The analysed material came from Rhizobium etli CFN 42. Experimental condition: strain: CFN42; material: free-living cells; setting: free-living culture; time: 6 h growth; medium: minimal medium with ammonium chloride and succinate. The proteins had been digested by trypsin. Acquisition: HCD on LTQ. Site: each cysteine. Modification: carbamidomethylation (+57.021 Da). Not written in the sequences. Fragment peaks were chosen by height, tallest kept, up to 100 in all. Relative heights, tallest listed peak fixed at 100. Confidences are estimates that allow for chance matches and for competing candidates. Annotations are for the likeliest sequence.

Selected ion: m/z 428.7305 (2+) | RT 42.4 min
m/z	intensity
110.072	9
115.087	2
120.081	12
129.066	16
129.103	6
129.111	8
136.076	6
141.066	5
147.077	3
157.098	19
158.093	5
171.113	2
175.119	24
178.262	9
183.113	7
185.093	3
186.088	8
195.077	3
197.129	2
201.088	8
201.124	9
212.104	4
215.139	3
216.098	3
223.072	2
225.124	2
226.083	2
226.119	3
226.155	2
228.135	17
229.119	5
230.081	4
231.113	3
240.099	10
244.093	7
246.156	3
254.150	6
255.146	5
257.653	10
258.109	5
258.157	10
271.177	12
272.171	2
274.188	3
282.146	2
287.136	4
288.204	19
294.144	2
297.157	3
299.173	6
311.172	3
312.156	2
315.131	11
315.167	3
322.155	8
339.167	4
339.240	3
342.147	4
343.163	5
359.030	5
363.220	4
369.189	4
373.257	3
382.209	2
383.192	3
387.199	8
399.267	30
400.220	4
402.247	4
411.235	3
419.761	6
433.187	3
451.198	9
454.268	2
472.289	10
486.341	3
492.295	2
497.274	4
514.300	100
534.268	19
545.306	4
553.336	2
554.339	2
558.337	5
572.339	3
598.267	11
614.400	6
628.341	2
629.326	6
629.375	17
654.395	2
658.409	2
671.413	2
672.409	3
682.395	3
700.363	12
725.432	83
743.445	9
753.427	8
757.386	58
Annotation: 175.119 y1 | 288.204 y2 | 514.300 y4 | 257.653 y4(2+) | 629.326 y5 | 315.167 y5(2+) | 700.363 y6 | 757.386 y7 | 157.098 b2 | 228.135 b3 | 343.163 b4 | 158.093 y1-17 | 271.177 y2-17 | 400.220 y3-17 | 497.274 y4-17 | 129.103 a2 | 244.093 internal GAD
Peptide call: VGADPEIR - 0.99
Mods: none | Theoretical neutral mass: 855.4450 Da | Precursor error: +1.7 ppm | Intensity explained: 37% | Source protein: Single-stranded DNA-binding protein (ssb, Q2K8E4) | Cleavage: one end was not made by the enzyme | Residues whose order the peaks leave open: P5-E6